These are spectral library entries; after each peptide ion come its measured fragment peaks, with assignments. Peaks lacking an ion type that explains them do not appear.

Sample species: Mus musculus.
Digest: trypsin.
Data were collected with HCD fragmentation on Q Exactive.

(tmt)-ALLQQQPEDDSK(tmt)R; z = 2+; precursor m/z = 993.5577
BEGIN PEAKS
230.171|10000 = tag ion,
301.208|7383 = b1+,
414.293|6484 = b2+,
619.409|5596 = y3+,
175.120|4771 = y1+,
527.377|4641 = b3+,
734.437|3958 = y4+,
655.434|3318 = b4+,
1075.556|3057 = y7+,
911.551|2974 = b6+,
273.213|2732 = a1+,
602.383|1054 = y3-NH3+,
783.496|971 = b5+,
386.298|884 = a2+,
984.542|875 = parent-H2O++,
1186.601|820 = y8-NH3+,
1367.691|749 = b10+,
158.092|706 = y1-NH3+
END PEAKS
How sure: 0.99

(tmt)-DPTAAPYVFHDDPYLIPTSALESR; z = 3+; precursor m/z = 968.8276
BEGIN PEAKS
685.372|10000 = b5+,
345.197|6440 = b1+,
110.072|5679 = H immonium,
860.448|5635 = y8+,
614.335|4265 = b4+,
230.170|3633 = tag ion,
1346.731|3196 = y12+,
945.487|3005 = b7+,
120.081|2556 = F immonium,
368.120|2483 = internal-HDD,
262.151|2343 = y2+,
233.128|2322 = internal-PY-CO,
253.093|1998 = internal-HD,
261.123|1936 = internal-PY,
285.135|1910 = internal-FH,
780.374|1783 = b12++ isotope,
1044.557|1702 = b8+,
175.119|1410 = y1+,
136.076|1378 = Y immonium,
515.189|1332 = internal-FHDD,
779.872|1322 = b12++,
973.531|1289 = y9+,
400.161|1235 = internal-FHD,
657.376|1093 = a5+,
1191.627|1044 = b9+,
586.339|920 = a4+,
917.494|905 = a7+,
543.298|792 = b3+
END PEAKS
How sure: 0.99